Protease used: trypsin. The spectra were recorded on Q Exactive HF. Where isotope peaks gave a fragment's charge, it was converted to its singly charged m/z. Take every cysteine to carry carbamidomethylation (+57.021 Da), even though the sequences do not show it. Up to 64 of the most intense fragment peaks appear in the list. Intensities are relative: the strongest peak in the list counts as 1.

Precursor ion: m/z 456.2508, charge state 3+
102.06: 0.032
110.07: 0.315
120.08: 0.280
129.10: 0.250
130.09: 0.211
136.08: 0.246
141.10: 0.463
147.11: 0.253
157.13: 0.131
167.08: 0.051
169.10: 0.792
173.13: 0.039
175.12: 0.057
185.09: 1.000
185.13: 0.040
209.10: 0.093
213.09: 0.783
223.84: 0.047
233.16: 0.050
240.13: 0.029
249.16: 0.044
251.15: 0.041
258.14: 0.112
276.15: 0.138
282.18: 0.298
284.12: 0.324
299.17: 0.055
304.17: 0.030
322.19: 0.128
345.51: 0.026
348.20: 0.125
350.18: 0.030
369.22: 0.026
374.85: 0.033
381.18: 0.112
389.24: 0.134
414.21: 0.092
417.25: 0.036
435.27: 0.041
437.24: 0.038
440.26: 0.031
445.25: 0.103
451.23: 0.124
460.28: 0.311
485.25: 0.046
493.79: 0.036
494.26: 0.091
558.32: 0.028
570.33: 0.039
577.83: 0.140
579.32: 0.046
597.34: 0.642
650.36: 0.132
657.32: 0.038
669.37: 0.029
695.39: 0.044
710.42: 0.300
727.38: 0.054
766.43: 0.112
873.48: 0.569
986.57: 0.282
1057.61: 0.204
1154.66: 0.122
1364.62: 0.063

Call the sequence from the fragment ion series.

Precursor m/z = 456.2508, charge = 3+, neutral mass = 1365.731 Da.

y ladder, starting at 19.018 for water plus a proton, read from the C-terminus:
y1 147.11: +128.09 = K
y2 276.15: +129.04 = E
y3 389.24: +113.09 = L/I
y4 460.28: +71.04 = A
y5 597.34: +137.06 = H
y6 710.42: +113.08 = L/I
y7 873.48: +163.06 = Y
y8 986.57: +113.09 = L/I
y9 1057.61: +71.04 = A
y10 1154.66: +97.05 = P
The last y ion falls 212.08 short of MH+, which corresponds to a gap that may be D + P (this step gives no order)

b series (read from the N-terminus; start 1.007, a proton):
b2 213.09: +212.08 = a gap that may be D + P (this step gives no order)
b4 381.18: +168.09 = a gap that may be A + P (this step gives no order)
b5 494.26: +113.08 = L/I
b6 657.32: +163.06 = Y

The steps fix {212.08}PALYLHALEK, where a mass stands for residues that they leave open. Read L as L or I.

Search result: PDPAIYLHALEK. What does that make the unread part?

212.08: PD, 212.080 by calculation
Peptide mass: 1365.729 Da (calculated).

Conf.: 99%
Peak labels: 185.09 a2 | 169.10 int. PA | 213.09 b2 | 597.34 y5 | 873.48 y7 | 141.10 int. PA-CO | 284.12 int. DPA | 110.07 imm H | 460.28 y4 | 710.42 y6 | 282.18 int. PAI | 986.57 y8 | 147.11 y1 | 129.10 y1-H2O | 136.08 imm Y | 130.09 y1-NH3 | 1057.61 y9 | 577.83 y10++ | 276.15 y2 | 389.24 y3 | 157.13 int. AI-CO | 322.19 int. LHA | 451.23 int. HALE | 1154.66 y10 | 258.14 y2-H2O | 381.18 b4 | 445.25 int. PAIY | 209.10 int. HA | 414.21 int. YLH | 494.26 b5 | 299.17 y5++ | 579.32 y5-H2O | 485.25 int. YLHA | 695.39 int. PAIYLH | 435.27 int. LHAL | 251.15 int. LH | 185.13 int. AI | 657.32 b6 | 437.24 y7++ | 493.79 y8++ | 102.06 imm E